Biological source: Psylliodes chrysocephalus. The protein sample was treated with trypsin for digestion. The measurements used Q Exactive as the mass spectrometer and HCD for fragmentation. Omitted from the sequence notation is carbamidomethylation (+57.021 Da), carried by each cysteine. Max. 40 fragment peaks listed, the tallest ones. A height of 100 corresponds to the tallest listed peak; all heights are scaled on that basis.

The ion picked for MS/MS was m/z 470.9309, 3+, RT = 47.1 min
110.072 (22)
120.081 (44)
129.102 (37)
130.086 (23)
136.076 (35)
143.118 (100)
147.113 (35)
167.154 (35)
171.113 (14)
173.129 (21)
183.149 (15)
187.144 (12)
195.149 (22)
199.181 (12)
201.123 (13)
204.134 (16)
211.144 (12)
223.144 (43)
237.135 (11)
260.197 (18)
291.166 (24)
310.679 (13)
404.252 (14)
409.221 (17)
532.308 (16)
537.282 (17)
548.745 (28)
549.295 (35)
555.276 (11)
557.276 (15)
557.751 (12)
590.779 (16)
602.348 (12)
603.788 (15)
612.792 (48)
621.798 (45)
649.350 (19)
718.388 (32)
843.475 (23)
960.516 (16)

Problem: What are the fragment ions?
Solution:
imm H: 110.072
y1-H2O: 129.102
y1-NH3: 130.086
y1: 147.113
a2: 187.144
y2: 260.197
y9²⁺: 549.295
y5: 602.348
y11²⁺: 649.350
y8: 960.516

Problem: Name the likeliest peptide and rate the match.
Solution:
1. ITVHNMLQDVLK: very strong, 99%

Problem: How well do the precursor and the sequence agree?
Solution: Computed m/z 470.9306, giving +0.6 ppm error.

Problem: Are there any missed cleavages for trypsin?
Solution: Zero.